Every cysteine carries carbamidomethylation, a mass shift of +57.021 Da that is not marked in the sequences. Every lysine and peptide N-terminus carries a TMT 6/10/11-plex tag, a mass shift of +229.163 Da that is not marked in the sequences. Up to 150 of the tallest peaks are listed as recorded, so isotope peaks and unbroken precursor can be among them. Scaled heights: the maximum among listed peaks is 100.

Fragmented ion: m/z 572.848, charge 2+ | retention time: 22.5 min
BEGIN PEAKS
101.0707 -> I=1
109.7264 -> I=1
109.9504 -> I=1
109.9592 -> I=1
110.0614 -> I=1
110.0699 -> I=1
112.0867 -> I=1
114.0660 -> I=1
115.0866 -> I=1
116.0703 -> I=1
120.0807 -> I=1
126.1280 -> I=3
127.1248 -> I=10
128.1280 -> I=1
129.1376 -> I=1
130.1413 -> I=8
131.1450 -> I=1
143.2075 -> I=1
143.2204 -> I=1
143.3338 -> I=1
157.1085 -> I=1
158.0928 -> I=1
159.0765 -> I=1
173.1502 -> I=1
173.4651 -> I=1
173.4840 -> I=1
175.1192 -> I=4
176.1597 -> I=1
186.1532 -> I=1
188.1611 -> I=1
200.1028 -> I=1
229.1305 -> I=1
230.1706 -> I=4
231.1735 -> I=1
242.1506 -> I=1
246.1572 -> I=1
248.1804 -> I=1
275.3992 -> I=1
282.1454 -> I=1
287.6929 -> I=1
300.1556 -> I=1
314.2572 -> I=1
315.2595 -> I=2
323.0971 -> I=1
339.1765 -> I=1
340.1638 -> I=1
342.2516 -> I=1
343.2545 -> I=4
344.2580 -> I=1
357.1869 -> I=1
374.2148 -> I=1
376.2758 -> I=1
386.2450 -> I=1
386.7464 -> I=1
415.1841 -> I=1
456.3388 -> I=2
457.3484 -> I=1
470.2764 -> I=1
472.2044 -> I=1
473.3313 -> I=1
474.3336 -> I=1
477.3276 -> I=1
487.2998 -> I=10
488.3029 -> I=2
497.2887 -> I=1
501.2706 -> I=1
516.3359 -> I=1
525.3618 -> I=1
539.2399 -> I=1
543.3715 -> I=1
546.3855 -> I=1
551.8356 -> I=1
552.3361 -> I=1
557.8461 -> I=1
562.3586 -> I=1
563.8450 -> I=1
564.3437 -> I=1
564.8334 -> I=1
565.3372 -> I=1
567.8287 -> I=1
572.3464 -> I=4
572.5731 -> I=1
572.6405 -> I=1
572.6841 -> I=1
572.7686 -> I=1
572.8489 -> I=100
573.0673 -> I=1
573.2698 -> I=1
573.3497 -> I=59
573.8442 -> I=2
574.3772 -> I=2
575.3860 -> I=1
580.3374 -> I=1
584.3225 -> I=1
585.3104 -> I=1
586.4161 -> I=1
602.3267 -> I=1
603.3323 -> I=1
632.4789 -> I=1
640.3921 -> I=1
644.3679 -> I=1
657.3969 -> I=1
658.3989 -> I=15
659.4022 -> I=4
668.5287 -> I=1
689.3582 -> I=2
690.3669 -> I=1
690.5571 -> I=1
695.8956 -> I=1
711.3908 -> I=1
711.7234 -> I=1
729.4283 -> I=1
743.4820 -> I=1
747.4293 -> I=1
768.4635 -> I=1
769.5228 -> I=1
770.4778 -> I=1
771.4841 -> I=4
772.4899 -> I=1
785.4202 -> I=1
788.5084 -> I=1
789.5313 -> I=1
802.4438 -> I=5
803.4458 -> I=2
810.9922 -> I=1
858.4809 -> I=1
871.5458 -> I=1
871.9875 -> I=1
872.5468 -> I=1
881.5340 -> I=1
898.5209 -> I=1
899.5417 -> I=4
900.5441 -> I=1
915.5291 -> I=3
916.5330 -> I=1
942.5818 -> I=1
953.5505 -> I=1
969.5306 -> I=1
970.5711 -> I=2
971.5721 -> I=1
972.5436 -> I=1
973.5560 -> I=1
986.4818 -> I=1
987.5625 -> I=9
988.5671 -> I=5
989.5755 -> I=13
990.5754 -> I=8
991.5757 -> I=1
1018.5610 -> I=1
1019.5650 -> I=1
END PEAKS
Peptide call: LLSDLQAR (0.99)
PTMs: only the fixed ones; Formula: C47[13C]4H90N13[15N]O15; Bonds covered: 7 of 7; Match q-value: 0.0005; Source protein: Uncharacterized protein (CHLRE_04g215250v5, A0A2K3DTS5); Taxon: Chlamydomonas reinhardtii; Measured neutral mass: 1143.681 Da; Order not shown by the fragments: none
Explained peaks: imm. Q = 101.07, imm. R-NH3 = 112.09, tag reporter = 126.13, tag reporter = 127.12, tag reporter = 128.13, tag reporter = 129.14, tag reporter = 130.14, tag reporter = 131.15, y1-H2O = 157.11, y1-NH3 = 158.09, y1 = 175.12, int. QA = 200.10, y2-NH3 = 229.13, tag ion = 230.17, tag ion 13C = 231.17, int. LQ = 242.15, y2 = 246.16, a1 = 315.26, b1 = 343.25, b1 13C = 344.26, y3-NH3 = 357.19, y3 = 374.21, b2 = 456.34, y4-NH3 = 470.28, y4 = 487.30, y4 13C = 488.30, b3-H2O = 525.36, b3 = 543.37, precursor-H2O(2+) = 563.85, precursor-H2O(2+) 13C = 564.34, precursor(2+) = 572.85, precursor(2+) 13C = 573.35, y5 = 602.33, y5 13C = 603.33, b4-H2O = 640.39, b4 = 658.40, b4 13C = 659.40, y6 = 689.36, y6 13C = 690.37, b5 = 771.48, b5 13C = 772.49, y7-NH3 = 785.42, y7 = 802.44, y7 13C = 803.45, a6 = 871.55, a6 13C = 872.55, b6-H2O = 881.53, b6 = 899.54, b6 13C = 900.54, a7 = 942.58, b7-NH3 = 953.55, b7 = 970.57, b7 13C = 971.57

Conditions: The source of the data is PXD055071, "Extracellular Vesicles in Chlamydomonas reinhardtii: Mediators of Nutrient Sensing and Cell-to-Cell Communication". In terms of species, the sample is from Chlamydomonas reinhardtii. Experimental condition: material: extracellular vesicles from culture medium. Digestion enzyme: trypsin. Peptides were fragmented with HCD and the spectra were recorded on Orbitrap Fusion.